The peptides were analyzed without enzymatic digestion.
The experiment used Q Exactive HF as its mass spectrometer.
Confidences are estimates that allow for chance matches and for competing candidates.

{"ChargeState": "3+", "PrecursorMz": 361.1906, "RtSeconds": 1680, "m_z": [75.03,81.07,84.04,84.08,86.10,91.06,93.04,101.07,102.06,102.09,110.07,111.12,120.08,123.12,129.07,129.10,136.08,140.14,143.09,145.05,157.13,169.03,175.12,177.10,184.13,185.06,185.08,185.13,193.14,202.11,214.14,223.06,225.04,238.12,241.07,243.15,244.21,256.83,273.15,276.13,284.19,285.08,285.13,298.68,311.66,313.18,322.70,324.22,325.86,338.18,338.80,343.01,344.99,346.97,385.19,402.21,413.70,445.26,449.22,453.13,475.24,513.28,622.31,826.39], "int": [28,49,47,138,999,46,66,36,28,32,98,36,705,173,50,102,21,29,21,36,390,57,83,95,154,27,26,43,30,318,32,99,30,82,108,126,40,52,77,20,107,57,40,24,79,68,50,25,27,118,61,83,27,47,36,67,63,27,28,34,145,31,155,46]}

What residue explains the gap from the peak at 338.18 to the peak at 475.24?
Between the peaks lies a gap of 137.06, matching histidine (H), for which the residue mass is 137.06.

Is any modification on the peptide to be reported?
None.

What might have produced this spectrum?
{"AIAGFFHYR": "99%"}

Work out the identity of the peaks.
ion	m/z
imm. L/I	86.10
int(AG-CO)	101.07
imm. H	110.07
imm. F	120.08
int(AG)	129.07
imm. Y	136.08
a2	157.13
y1	175.12
b2	185.13
y3(2+)	238.12
y6(3+)	276.13
int(FH)	285.13
y4(2+)	311.66
y2	338.18
y5(2+)	385.19
y6(2+)	413.70
y7(2+)	449.22
y3	475.24
y4	622.31
y6	826.39